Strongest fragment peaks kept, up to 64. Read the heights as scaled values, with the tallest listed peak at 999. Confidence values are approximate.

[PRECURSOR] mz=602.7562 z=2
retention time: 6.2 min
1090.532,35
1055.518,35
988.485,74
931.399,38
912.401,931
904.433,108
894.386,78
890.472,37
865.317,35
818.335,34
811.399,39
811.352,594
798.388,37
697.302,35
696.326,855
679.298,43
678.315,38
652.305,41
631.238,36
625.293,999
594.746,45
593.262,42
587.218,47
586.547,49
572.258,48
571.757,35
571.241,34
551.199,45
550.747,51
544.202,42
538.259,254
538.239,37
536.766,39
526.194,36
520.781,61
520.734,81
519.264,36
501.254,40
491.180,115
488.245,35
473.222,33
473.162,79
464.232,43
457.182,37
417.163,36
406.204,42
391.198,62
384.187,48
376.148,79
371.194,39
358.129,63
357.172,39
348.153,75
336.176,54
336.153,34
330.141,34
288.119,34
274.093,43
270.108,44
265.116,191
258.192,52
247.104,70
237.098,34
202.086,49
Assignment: EYTDASFTDR - confident, 99%
Modified residues: none | Elemental formula: C51H73N13O21 | Monoisotopic mass: 1203.5044 Da | Mass error: -5.4 ppm | Intensity explained: 65% | Bond coverage: 6 of 9 | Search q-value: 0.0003 | Order not shown by the fragments: F7-R10
Peak labels: {"a2": 265.116, "int TDA-H2O": 270.108, "int TDA": 288.119, "int SFT": 336.153, "b3-H2O": 376.148, "b4-H2O": 491.180, "y9^2": 538.239, "y4": 538.259, "y5": 625.293, "y6-H2O": 678.315, "y6-NH3": 679.298, "y6": 696.326, "y7": 811.352, "y8-H2O": 894.386, "y8": 912.401}

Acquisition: Proteolysis was carried out with trypsin.